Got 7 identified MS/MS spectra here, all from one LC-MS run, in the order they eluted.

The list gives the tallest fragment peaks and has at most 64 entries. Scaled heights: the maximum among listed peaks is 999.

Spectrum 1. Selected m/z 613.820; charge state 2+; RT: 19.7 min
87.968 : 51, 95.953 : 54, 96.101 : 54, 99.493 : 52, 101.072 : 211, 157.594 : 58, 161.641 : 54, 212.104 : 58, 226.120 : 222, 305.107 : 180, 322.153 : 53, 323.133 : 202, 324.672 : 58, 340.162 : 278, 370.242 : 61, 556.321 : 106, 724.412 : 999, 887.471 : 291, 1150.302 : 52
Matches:
- NPQYPAPANVR, 90%
Modified residues: none
Chemical formula: C54H83N17O16
Theoretical neutral mass: 1225.6204 Da
Peak labels:
556.32	y(5)
724.41	y(7)
887.47	y(8)
212.10	b(2)
340.16	b(3)
322.15	b(3)-H2O
323.13	b(3)-NH3
226.12	int PQ
101.07	imm Q

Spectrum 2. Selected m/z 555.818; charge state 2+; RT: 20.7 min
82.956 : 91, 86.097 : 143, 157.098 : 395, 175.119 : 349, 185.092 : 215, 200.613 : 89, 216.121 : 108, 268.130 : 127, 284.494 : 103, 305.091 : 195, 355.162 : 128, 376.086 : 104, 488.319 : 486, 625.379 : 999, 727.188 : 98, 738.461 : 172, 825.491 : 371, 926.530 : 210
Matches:
- SPTSLHVTLR, 99%
Modified residues: none
Chemical formula: C48H83N15O15
Theoretical neutral mass: 1109.6193 Da
Peak labels:
175.12	y(1)
488.32	y(4)
625.38	y(5)
738.46	y(6)
825.49	y(7)
185.09	b(2)
268.13	b(3)-H2O
355.16	b(4)-H2O
157.10	a(2)
86.10	imm L/I

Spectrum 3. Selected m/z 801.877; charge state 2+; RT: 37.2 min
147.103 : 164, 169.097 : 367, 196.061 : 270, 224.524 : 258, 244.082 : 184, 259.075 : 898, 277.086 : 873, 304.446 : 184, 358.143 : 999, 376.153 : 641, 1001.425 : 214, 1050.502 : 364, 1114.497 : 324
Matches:
- EM[Oxidation]VILGTEYAGEM[Oxidation]K, 90%
Modified residues: oxidation on M2 and oxidation on M13
Chemical formula: C68H111N15O25S2
Theoretical neutral mass: 1601.7317 Da
Peak labels:
1001.43	y(9)
1114.50	y(10)
277.09	b(2)
376.15	b(3)
259.08	b(2)-H2O
358.14	b(3)-H2O

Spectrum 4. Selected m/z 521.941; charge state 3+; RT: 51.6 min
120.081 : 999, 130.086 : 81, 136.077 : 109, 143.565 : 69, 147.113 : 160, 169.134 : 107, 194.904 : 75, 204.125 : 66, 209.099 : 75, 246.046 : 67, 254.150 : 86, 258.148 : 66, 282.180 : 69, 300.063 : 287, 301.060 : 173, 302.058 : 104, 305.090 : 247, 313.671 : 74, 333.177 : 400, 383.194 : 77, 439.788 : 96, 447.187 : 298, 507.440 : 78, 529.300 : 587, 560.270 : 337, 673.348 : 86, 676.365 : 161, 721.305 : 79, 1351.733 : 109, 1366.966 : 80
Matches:
- LPAYDISQFPVGEK, 99%
Modified residues: none
Chemical formula: C73H110N16O22
Theoretical neutral mass: 1562.7981 Da
Peak labels:
147.11	y(1)
333.18	y(3)
529.30	y(5)
676.37	y(6)
282.18	b(3)
560.27	b(5)
673.35	b(6)
130.09	y(1)-NH3
258.15	y(2)-H2O
254.15	int PVG
383.19	int PVGE
447.19	int PAYD
120.08	imm F
136.08	imm Y

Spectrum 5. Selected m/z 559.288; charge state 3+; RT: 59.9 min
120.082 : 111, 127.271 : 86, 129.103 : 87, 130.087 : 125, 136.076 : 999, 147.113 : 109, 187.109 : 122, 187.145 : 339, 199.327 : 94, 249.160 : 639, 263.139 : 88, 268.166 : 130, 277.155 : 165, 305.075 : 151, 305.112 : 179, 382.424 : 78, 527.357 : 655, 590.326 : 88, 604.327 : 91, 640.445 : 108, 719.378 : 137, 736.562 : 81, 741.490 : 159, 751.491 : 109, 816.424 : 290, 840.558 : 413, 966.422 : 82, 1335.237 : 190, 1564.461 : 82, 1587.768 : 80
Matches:
- VPFIM[Oxidation]ANAPEGWSLK, 90%
Modified residues: oxidation on M5
Chemical formula: C78H118N18O21S
Theoretical neutral mass: 1674.8440 Da
Peak labels:
147.11	y(1)
590.33	y(5)
719.38	y(6)
816.42	y(7)
604.33	b(5)
129.10	y(1)-H2O
130.09	y(1)-NH3
120.08	imm F

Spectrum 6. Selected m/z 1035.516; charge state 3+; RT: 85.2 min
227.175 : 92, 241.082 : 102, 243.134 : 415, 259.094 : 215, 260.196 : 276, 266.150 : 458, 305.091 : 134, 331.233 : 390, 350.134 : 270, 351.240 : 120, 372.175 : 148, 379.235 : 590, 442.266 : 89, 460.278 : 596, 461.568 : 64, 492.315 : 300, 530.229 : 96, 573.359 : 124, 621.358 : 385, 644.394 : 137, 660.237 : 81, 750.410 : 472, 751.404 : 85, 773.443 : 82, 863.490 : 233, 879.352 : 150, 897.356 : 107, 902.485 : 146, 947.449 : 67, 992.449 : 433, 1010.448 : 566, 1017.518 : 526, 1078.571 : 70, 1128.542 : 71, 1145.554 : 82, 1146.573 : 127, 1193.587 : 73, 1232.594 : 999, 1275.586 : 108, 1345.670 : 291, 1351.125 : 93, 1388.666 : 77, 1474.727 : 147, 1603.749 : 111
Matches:
- YADIEGM[Oxidation]TLPPAILEELSQDEEAIEALK, 99%
Modified residues: oxidation on M7
Chemical formula: C136H218N30O50S
Theoretical neutral mass: 3103.5159 Da
Peak labels:
260.20	y(2)
331.23	y(3)
460.28	y(4)
573.36	y(5)
644.39	y(6)
773.44	y(7)
902.49	y(8)
1017.52	y(9)
1145.55	y(10)
1232.59	y(11)
1345.67	y(12)
1474.73	y(13)
1603.75	y(14)
350.13	b(3)
897.36	b(8)
1010.45	b(9)
1275.59	b(12)
1388.67	b(13)
442.27	y(4)-H2O
1128.54	y(10)-NH3
879.35	b(8)-H2O
992.45	b(9)-H2O
227.18	int IL
241.08	int EE-H2O
243.13	int IE
259.09	int EE
266.15	int PPA
372.18	int LEE
379.24	int LPPA
492.32	int PPAIL
621.36	int PPAILE

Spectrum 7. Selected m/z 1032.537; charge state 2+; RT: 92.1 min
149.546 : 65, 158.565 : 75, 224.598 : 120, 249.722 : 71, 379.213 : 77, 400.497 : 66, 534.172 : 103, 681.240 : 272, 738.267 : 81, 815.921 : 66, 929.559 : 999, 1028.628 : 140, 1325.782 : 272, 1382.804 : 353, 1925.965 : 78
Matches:
- C[Carbamidomethyl]IM[Oxidation]NFGPSLVPLLQVGFR, 90%
Modified residues: carbamidomethylation on C1 and oxidation on M3
Chemical formula: C94H150N24O24S2
Theoretical neutral mass: 2063.0696 Da
Peak labels:
379.21	y(3)
929.56	y(8)
1028.63	y(9)
1325.78	y(12)
1382.80	y(13)

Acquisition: The origin of the sample is Sordaria macrospora. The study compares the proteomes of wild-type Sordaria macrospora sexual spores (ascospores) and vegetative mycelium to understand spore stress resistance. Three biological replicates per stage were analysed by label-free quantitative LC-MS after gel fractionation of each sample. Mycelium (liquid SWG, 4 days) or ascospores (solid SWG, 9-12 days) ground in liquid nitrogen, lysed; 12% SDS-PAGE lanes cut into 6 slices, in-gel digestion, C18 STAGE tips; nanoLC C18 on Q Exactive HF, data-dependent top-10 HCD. Sample details: genotype: wild type; medium: SWG medium. Protein digestion was performed with trypsin. Recorded with HCD fragmentation (instrument: Q Exactive HF).